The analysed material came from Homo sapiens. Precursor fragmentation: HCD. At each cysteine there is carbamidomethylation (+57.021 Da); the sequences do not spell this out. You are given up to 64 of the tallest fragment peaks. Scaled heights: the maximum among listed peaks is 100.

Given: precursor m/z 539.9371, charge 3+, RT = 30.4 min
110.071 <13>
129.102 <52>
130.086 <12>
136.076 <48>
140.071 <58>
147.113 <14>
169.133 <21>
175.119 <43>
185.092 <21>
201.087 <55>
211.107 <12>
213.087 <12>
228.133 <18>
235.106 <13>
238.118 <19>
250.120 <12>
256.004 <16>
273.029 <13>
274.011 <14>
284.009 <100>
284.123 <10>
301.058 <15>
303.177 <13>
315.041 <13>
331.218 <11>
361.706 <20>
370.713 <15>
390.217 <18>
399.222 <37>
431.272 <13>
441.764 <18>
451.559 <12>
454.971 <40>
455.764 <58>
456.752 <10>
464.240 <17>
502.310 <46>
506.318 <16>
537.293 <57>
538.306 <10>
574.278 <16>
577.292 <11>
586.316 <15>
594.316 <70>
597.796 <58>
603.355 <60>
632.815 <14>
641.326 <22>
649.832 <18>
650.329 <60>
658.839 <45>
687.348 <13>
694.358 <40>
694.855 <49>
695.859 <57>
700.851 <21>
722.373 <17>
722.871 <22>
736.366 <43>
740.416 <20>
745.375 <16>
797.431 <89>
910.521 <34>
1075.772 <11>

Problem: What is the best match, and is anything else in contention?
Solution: ETAENYLGHTAKNAV
Confidence in the match: 90%

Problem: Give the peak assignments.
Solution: Imm-H = 110.071; Imm-Y = 136.076; b2-H2O+ = 213.087; b3-H2O+ = 284.123; y7-H2O++ = 361.706; y7++ = 370.713; y8-H2O++ = 390.217; y8++ = 399.222; y4+ = 431.272; y9++ = 455.764; y5+ = 502.310; y10++ = 537.293; y6-NH3+ = 586.316; y11++ = 594.316; y6+ = 603.355; y12-H2O++ = 649.832; y12-NH3++ = 650.329; y12++ = 658.839; y13++ = 694.358; y13++ isotope = 694.855; y14-NH3++ = 736.366; y7+ = 740.416; y8+ = 797.431; y9+ = 910.521